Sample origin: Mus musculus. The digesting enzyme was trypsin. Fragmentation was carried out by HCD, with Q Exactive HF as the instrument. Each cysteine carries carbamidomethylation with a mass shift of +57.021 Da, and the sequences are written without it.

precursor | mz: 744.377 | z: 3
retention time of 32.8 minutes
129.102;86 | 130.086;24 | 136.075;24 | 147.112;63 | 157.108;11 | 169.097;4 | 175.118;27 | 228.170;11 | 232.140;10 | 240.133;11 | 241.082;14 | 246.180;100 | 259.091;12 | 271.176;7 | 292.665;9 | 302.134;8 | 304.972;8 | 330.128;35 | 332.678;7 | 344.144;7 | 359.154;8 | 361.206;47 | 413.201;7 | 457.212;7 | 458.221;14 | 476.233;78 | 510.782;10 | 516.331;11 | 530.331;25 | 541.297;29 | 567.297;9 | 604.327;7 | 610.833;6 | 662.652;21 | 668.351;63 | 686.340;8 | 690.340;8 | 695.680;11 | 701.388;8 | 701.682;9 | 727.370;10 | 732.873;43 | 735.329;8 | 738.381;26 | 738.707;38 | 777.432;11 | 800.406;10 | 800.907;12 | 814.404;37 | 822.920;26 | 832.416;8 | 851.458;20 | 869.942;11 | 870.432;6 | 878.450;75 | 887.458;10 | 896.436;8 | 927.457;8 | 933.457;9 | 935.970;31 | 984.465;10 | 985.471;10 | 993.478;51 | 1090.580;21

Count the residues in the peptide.
Its length is 19 residues.

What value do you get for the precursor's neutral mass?
The value is 2230.109 Da, the product of (m/z − 1.00728) and 3.

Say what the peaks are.
129.102: y1-H2O | 130.086: y1-NH3 | 136.075: immonium Y | 147.112: y1 | 228.170: y2-H2O | 246.180: y2 | 292.665: b5 2+ | 330.128: int(N[+0.9840]DV) | 332.678: b6-NH3 2+ | 359.154: int(KN[+0.9840]D) | 361.206: y3 | 458.221: y4-H2O | 476.233: y4 | 510.782: b9 2+ | 567.297: b5-NH3 | 604.327: y5 | 610.833: b11 2+ | 668.351: b12 2+ | 732.873: b13 2+ | 738.381: precursor-H2O 3+ | 738.707: precursor-NH3 3+ | 777.432: b7-NH3 | 814.404: b14 2+ | 869.942: b15-NH3 2+ | 878.450: b15 2+ | 896.436: y7 | 927.457: b16-NH3 2+ | 935.970: b16 2+ | 984.465: b17-H2O 2+ | 993.478: b17 2+

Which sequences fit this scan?
RSPSRPLPEVTDEYKN[+0.9840]DVK - 99%

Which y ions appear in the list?
y1, y2, y3, y4, y5 and y7.

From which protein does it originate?
Lupus La protein homolog (Ssb, P32067), residues 91 to 109.